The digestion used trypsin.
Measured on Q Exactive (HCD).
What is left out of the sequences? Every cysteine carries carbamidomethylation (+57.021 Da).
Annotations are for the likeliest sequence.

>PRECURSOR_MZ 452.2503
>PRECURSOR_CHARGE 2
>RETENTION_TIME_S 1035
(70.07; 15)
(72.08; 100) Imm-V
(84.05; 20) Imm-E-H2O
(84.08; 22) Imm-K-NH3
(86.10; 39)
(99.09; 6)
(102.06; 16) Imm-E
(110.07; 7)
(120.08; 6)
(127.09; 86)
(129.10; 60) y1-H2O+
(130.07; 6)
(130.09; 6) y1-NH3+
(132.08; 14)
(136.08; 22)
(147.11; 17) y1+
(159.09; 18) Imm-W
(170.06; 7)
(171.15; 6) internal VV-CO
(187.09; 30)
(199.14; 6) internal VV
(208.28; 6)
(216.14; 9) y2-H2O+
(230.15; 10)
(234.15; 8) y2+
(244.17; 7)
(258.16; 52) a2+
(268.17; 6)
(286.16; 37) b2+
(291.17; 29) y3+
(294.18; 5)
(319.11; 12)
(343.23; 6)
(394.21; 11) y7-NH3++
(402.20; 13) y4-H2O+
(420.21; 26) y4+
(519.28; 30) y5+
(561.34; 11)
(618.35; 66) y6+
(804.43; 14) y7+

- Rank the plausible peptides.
  - VWVVEGSK (99%)

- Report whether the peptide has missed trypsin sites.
  Count: 0.

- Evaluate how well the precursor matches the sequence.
  theoretical_mz=452.2504; error=-0.1 ppm.

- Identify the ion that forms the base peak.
  Assignment for m/z 72.08: Imm-V, i.e. the immonium ion of valine.

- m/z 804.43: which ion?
  That peak, m/z 804.43, is y7+: the last 7 residues (WVVEGSK), charge 1+.